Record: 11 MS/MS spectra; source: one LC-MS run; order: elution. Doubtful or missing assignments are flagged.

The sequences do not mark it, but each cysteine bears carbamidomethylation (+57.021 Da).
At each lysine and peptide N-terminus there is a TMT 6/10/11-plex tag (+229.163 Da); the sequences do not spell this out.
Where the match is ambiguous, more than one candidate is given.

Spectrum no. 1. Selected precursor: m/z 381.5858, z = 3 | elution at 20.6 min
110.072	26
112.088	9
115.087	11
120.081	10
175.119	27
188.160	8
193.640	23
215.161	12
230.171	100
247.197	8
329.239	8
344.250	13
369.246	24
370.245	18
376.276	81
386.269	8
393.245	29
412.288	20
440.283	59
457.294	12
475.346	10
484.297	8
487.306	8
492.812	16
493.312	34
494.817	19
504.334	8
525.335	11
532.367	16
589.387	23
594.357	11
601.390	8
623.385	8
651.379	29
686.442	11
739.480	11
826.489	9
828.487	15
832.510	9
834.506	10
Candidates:
  RAPGGVK (very strong)
Cleavages seen: 6 of 6
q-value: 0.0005
From protein: Myeloid leukemia factor 1 (Mlf1, Q9QWV4)
Position in protein: 132-138
Interpreted peaks: Imm-R-NH3 112.088, b1++ 193.640, intact tag 230.171, y1 376.276, b1 386.269, b2-NH3 440.283, y2 475.346, y3 532.367, y4 589.387, b4-NH3 594.357, b5-NH3 651.379, y5 686.442

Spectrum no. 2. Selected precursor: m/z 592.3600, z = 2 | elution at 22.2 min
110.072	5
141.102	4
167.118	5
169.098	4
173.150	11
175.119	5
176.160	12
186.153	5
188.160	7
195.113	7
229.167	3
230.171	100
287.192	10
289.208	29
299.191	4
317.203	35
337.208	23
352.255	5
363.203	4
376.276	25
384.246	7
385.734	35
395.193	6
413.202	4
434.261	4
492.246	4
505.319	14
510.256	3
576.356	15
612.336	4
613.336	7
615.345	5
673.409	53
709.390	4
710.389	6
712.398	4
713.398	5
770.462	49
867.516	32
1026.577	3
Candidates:
  SPPPAEK (very strong)
Cleavages seen: 6 of 6
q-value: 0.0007
Interpreted peaks: int(PA-CO) 141.102, int(PP-CO) 167.118, int(PA) 169.098, int(PP) 195.113, intact tag 230.171, a1 289.208, b1 317.203, y4++ 337.208, int(PPPA) 363.203, y1 376.276, y5++ 385.734, int(PPAE) 395.193, y6++ 434.261, int(PPPAE) 492.246, y2 505.319, y3 576.356, y4 673.409, y5 770.462, y6 867.516

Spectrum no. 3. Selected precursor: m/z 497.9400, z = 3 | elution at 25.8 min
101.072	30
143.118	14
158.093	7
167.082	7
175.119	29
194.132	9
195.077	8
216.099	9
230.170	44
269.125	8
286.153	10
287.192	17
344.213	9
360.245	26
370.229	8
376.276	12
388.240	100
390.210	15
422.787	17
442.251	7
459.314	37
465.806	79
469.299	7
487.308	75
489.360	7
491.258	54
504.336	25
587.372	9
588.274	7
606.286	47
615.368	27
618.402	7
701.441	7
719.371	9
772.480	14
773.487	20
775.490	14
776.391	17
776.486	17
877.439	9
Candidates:
  GTVQTGLDTSQR (very strong)
Cleavages seen: 10 of 11
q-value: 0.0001
From protein: Perilipin-4 (Plin4, O88492)
Position in protein: 774-785
Interpreted peaks: Imm-Q 101.072, y1-NH3 158.093, y1 175.119, int(SQ) 216.099, intact tag 230.170, y2-NH3 286.153, b1 287.192, a2 360.245, b2-H2O 370.229, b2 388.240, y3 390.210, a3 459.314, b3-H2O 469.299, b3 487.308, y4 491.258, a4 587.372, y5-H2O 588.274, y5 606.286, b4 615.368, y6 719.371, y7 776.391, y8 877.439

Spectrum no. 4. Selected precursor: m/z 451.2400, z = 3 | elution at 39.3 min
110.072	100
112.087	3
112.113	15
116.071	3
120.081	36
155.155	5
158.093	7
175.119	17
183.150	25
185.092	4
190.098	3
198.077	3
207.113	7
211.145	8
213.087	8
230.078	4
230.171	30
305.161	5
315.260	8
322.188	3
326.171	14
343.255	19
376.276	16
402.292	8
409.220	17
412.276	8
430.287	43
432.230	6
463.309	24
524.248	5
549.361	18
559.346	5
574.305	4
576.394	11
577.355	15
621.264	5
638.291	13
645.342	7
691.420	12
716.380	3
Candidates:
  LSFHNDSFR (very strong)
Cleavages seen: 8 of 8
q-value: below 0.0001
From protein: Intermembrane lipid transfer protein VPS13C (Vps13c, Q8BX70)
Position in protein: 1955-1963
Interpreted peaks: Imm-H 110.072, Imm-R-NH3 112.087, Imm-F 120.081, y1-NH3 158.093, y1 175.119, int(ND) 230.078, intact tag 230.171, y2-NH3 305.161, a1 315.260, y2 322.188, b1 343.255, a2 402.292, y3 409.220, b2-H2O 412.276, b2 430.287, y4 524.248, a3 549.361, b3-H2O 559.346, b3 577.355, y5-NH3 621.264, y5 638.291

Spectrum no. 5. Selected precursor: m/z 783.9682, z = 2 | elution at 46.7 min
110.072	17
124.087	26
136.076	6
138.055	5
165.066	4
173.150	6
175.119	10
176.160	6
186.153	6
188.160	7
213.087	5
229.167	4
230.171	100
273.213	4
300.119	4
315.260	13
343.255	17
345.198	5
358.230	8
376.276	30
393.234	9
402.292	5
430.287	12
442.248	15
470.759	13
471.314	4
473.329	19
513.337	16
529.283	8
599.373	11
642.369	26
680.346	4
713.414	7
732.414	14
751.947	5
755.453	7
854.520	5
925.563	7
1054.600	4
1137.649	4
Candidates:
  LSPDIVAEHK (very strong)
Cleavages seen: 8 of 9
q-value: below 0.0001
From protein: NAD(P)H dehydrogenase [quinone] 1 (Nqo1, Q64669)
Position in protein: 81-90
Interpreted peaks: Imm-H 110.072, intact tag 230.171, int(SPD) 300.119, a1 315.260, b1 343.255, y1 376.276, a2 402.292, b2 430.287, y2 513.337, b4 642.369, y4 713.414, b5 755.453, b6 854.520, b7 925.563, b8 1054.600, y8 1137.649

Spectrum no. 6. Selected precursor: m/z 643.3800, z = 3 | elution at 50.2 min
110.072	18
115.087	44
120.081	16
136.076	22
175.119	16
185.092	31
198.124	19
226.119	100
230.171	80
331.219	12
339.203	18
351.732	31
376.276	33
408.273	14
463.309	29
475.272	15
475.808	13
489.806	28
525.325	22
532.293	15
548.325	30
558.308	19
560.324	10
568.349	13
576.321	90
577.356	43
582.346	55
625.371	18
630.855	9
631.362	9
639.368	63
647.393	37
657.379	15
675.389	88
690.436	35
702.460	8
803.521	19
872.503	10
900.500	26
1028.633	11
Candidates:
  TSGTVPQPQLLNSK (very strong)
Cleavages seen: 10 of 13
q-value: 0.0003
From protein: Probable leucine--tRNA ligase, mitochondrial (Lars2, Q8VDC0)
Position in protein: 706-719
Interpreted peaks: intact tag 230.171, b1 331.219, int(PQL) 339.203, y1 376.276, y2 463.309, b3 475.272, a4 548.325, b4-H2O 558.308, y3-NH3 560.324, b4 576.321, y3 577.356, a5 647.393, b5-H2O 657.379, b5 675.389, y4 690.436, y5 803.521, a7 872.503, b7 900.500, y7 1028.633

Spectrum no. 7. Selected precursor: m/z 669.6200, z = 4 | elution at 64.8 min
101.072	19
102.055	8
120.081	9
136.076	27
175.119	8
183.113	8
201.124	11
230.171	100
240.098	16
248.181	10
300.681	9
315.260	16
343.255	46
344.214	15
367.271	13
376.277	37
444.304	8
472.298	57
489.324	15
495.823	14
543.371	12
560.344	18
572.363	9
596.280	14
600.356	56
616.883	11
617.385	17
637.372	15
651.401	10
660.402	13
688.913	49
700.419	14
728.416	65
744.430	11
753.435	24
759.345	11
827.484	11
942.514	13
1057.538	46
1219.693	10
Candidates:
  LEQQVDDLEGSLEQEKK (strong)
Cleavages seen: 15 of 16
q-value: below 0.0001
Interpreted peaks: Imm-Q 101.072, Imm-E 102.055, int(SL-H2O) 183.113, int(SL) 201.124, intact tag 230.171, a1 315.260, b1 343.255, y2++ 367.271, y1 376.277, a2 444.304, b2 472.298, y4++ 495.823, y5++ 560.344, a3 572.363, b3 600.356, y6++ 616.883, y6++ isotope 617.385, y7-H2O++ 651.401, y7++ 660.402, y8++ 688.913, a4 700.419, b4 728.416, y9-H2O++ 744.430, y9++ 753.435, b5 827.484, b6 942.514, b7 1057.538

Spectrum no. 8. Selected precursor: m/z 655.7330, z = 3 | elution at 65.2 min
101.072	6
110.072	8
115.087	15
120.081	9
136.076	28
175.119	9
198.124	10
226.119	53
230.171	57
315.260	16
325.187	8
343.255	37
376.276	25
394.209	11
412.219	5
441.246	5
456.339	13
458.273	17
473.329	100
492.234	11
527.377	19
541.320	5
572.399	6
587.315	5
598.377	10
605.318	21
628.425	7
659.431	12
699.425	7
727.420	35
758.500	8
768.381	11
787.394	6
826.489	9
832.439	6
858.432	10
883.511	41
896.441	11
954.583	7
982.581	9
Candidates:
  LPSAEVGVPQVSVPK (very strong)
Cleavages seen: 11 of 14
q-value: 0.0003
From protein: Periaxin (Prx, O55103)
Position in protein: 241-255
Interpreted peaks: Imm-Q 101.072, int(PQ-CO) 198.124, int(PQ) 226.119, intact tag 230.171, a1 315.260, int(VPQ) 325.187, b1 343.255, y1 376.276, int(PQVS) 412.219, y2 473.329, y3 572.399, b4 598.377, y4 659.431, a5 699.425, b5 727.420, y5 758.500, b6 826.489, b7 883.511, a8 954.583, b8 982.581

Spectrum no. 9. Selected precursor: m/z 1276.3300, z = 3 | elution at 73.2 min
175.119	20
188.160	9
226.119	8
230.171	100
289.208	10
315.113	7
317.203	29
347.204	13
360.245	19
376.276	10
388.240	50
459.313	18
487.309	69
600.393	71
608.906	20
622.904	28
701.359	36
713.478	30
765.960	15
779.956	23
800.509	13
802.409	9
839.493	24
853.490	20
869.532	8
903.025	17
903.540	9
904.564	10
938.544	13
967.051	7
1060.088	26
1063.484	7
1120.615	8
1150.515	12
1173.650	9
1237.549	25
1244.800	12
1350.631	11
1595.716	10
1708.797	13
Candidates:
  SAVLISSKPGCFVAGADINMLSSCTTPQEATR (very strong)
Cleavages seen: 23 of 31
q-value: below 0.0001
From protein: Trifunctional enzyme subunit alpha, mitochondrial (Hadha, Q8BMS1)
Position in protein: 87-118
Interpreted peaks: y1 175.119, int(PQ) 226.119, intact tag 230.171, a1 289.208, int(PGC) 315.113, b1 317.203, y3 347.204, a2 360.245, b2 388.240, a3 459.313, b3 487.309, b4 600.393, b8++ 622.904, y6 701.359, b5 713.478, b11++ 779.956, b6 800.509, y7 802.409, b12++ 853.490, b7-H2O 869.532, b13++ 903.025, b14++ 938.544, b15++ 967.051, b17++ 1060.088, y9 1063.484, y10 1150.515, b19++ 1173.650, y11 1237.549, b8 1244.800, y12 1350.631, y14 1595.716, y15 1708.797

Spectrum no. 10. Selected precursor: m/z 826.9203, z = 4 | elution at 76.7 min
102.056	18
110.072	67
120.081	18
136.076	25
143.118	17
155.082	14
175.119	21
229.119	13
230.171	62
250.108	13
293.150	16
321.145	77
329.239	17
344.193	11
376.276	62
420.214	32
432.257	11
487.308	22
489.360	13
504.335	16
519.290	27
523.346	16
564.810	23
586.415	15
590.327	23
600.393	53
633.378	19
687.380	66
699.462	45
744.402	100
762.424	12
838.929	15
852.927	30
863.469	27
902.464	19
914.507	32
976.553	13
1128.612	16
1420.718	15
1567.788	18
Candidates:
  VTGLVEGNEYEFHVMAENAAGIGPASGISR (very strong)
Cleavages seen: 16 of 29
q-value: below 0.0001
From protein: Titin (Ttn, A2ASS6)
Position in protein: 30003-30032
Interpreted peaks: Imm-E 102.056, Imm-H 110.072, Imm-F 120.081, Imm-Y 136.076, int(GP) 155.082, y1 175.119, int(VE) 229.119, intact tag 230.171, b1 329.239, y7++ 344.193, y4 432.257, b3 487.308, y5 519.290, y6 590.327, b4 600.393, y7 687.380, b5 699.462, y8 744.402, b13++ 852.927, b14++ 902.464, y10 914.507, b9 1128.612, b11 1420.718, b12 1567.788

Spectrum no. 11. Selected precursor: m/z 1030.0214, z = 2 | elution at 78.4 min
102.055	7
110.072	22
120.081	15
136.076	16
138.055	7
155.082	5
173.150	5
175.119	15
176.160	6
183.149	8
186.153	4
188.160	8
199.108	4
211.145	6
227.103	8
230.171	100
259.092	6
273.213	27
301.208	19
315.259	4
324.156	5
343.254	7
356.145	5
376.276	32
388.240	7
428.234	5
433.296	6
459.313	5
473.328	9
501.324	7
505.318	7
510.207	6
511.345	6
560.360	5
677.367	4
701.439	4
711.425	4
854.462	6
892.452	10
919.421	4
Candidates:
  APLAEEWDYMTM[Oxidation]K (weak)
  APLAEEWDYM[Oxidation]TMK (weak)
From protein: Amine oxidase [flavin-containing] B (Maob, Q8BW75)
Position in protein: 137-149
Interpreted peaks for the leading candidate: Imm-E 102.055, Imm-Y 136.076, intact tag 230.171, a1 273.213, b1 301.208, y1 376.276, y2-CH4SO 459.313, b3 511.345, y3-CH4SO 560.360, b5 711.425, y5-CH4SO 854.462

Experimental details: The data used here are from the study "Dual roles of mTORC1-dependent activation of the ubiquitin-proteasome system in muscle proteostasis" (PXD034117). The sample was taken from Mus musculus. Proteolysis: trypsin. Run on Q Exactive HF.